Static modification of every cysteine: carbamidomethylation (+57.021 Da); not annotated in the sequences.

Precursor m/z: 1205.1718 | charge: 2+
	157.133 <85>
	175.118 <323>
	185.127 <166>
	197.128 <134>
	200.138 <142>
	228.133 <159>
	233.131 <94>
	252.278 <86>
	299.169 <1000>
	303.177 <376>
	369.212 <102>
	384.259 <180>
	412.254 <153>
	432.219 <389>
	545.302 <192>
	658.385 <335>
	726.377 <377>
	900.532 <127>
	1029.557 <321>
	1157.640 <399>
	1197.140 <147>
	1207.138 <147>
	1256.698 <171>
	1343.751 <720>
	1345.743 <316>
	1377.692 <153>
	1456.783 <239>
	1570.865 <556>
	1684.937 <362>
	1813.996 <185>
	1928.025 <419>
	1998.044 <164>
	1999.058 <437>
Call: ALNIANEINLSVKELELLEQR (prob. 99%)
Formula: C105H181N29O35
Intensity explained: 66%
Bond coverage: 14 of 20
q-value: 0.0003
Stretches of unproven order: A1-L2, A5-E7, N9-L10, E14-E16
Peak annotations: 157.133: a2 | 175.118: y1 | 185.127: b2 | 200.138: LN-28 internal | 228.133: LN internal | 299.169: b3 | 303.177: y2 | 384.259: a4 | 412.254: b4 | 432.219: y3 | 545.302: y4 | 658.385: y5 | 726.377: b7 | 1029.557: y8 | 1157.640: y9 | 1256.698: y10 | 1343.751: y11 | 1570.865: y13

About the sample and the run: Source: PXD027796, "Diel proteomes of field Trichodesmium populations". Sample details: organism: Trichodesmium; material: colonies of mixed morphology; setting: open ocean surface, subtropical Atlantic; extract: SDS protein extract, tryptic digest. Digestion of the proteins employed trypsin. Acquisition instrument: Q Exactive HF.